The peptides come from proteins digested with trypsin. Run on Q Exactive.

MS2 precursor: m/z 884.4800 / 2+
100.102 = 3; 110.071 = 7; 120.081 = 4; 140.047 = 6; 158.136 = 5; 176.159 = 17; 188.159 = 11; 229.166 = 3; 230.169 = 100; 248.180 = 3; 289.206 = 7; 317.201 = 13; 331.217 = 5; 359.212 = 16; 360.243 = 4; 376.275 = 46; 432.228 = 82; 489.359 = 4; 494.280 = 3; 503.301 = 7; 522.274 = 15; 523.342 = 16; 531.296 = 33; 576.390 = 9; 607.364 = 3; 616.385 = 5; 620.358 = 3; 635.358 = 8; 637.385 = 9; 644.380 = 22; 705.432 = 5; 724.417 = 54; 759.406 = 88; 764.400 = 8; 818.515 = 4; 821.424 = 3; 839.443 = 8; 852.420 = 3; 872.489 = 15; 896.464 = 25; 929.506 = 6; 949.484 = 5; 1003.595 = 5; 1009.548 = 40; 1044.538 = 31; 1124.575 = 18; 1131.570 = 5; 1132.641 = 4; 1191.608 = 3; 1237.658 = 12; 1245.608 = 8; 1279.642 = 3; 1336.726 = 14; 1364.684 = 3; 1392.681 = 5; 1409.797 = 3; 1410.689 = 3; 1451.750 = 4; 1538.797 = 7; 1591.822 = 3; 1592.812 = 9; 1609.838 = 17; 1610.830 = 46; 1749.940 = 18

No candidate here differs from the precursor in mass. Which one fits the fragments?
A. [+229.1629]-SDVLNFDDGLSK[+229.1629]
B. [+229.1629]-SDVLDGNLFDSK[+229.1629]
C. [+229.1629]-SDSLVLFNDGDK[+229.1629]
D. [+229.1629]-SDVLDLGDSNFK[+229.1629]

D fits best.

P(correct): 0.99
Peak annotations:
mz,ion
376.275,y1
523.342,y2
637.385,y3
724.417,y4
839.443,y5
896.464,y6
1009.548,y7
1124.575,y8
1237.658,y9
1336.726,y10
1451.750,y11
317.201,b1
432.228,b2
531.296,b3
644.380,b4
759.406,b5
872.489,b6
929.506,b7
1044.538,b8
1131.570,b9
1245.608,b10
1392.681,b11
620.358,y3-NH3
289.206,a1
503.301,a3
616.385,a4
1364.684,a11
120.081,imm(F)
230.169,tag ion